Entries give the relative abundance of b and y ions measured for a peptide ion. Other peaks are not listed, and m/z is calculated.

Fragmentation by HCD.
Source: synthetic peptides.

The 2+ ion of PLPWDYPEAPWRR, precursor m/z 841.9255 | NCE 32
175.119	0.22 (y(1))
211.144	0.15 (b(2))
537.778	0.79 (y(8) 2+)
609.303	0.16 (b(5))
685.389	0.12 (y(5))
736.857	1.00 (y(11) 2+)
793.399	0.10 (y(12) 2+)
911.485	0.08 (y(7))
1074.548	0.38 (y(8))
1375.654	0.05 (y(10))
1508.732	0.06 (b(12))

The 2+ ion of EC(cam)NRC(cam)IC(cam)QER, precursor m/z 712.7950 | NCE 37
175.119	1.00 (y(1))
290.081	0.19 (b(2))
304.162	0.21 (y(2))
432.220	0.17 (y(3))
560.225	0.13 (b(4))
592.251	0.48 (y(4))
648.274	0.37 (y(9) 2+)
705.335	0.23 (y(5))
833.339	0.27 (b(6))
865.365	0.63 (y(6))
993.370	0.17 (b(7))
1121.428	0.13 (b(8))
1250.471	0.29 (b(9))

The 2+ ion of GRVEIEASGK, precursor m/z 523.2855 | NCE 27
147.113	0.45 (y(1))
204.134	0.71 (y(2))
214.130	0.06 (b(2))
291.166	0.60 (y(3))
362.203	0.70 (y(4))
442.241	0.22 (b(4))
491.246	0.18 (y(5))
555.325	0.17 (b(5))
604.330	0.20 (y(6))
684.367	1.00 (b(6))
733.373	0.16 (y(7))
755.405	0.65 (b(7))
832.441	0.34 (y(8))
842.437	0.71 (b(8))
899.458	0.84 (b(9))

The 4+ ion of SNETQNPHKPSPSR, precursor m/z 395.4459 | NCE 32
175.119	0.07 (y(1))
180.106	0.05 (y(3) 2+)
202.082	0.11 (b(2))
262.151	0.05 (y(2))
270.152	0.01 (y(7) 3+)
272.148	0.08 (y(5) 2+)
302.503	0.08 (y(8) 3+)
336.195	0.07 (y(6) 2+)
340.518	0.01 (y(9) 3+)
359.204	0.24 (y(3))
404.725	0.16 (y(7) 2+)
416.886	0.01 (y(11) 3+)
446.236	0.09 (y(4))
453.251	0.22 (y(8) 2+)
468.888	0.01 (b(13) 3+)
510.273	0.05 (y(9) 2+)
543.289	1.00 (y(5))
574.302	0.04 (y(10) 2+)
624.826	0.06 (y(11) 2+)
671.383	0.18 (y(6))
808.442	0.03 (y(7))
905.495	0.05 (y(8))

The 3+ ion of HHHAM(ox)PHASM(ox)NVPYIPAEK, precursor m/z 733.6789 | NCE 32
147.113	0.10 (y(1))
275.125	0.62 (b(2))
276.155	0.14 (y(2))
347.193	0.08 (y(3))
364.158	0.03 (b(6) 2+)
409.226	0.02 (y(7) 2+)
432.688	0.06 (b(7) 2+)
444.245	1.00 (y(4))
468.206	0.06 (b(8) 2+)
483.221	0.02 (b(4))
511.722	0.02 (b(9) 2+)
557.329	0.08 (y(5))
585.240	0.03 (b(10) 2+)
630.257	0.12 (b(5))
642.261	0.22 (b(11) 2+)
691.796	0.32 (b(12) 2+)
720.393	0.03 (y(6))
727.309	0.02 (b(6))
740.322	0.05 (b(13) 2+)
785.390	0.02 (y(14) 2+)
817.445	0.35 (y(7))
821.854	0.12 (b(14) 2+)
864.368	0.05 (b(7))
878.396	0.06 (b(15) 2+)
894.426	0.02 (y(16) 2+)
962.956	0.06 (y(17) 2+)
1264.624	0.03 (y(11))
1335.661	0.02 (y(12))
1382.584	0.03 (b(12))

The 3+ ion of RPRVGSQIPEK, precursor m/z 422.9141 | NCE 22
147.113	0.19 (y(1))
205.635	0.01 (b(3) 2+)
276.155	0.01 (y(2))
373.208	0.11 (y(3))
391.225	0.10 (b(7) 2+)
447.767	0.38 (b(8) 2+)
486.292	0.01 (y(4))
496.293	0.03 (b(9) 2+)
555.817	0.03 (y(10) 2+)
560.815	1.00 (b(10) 2+)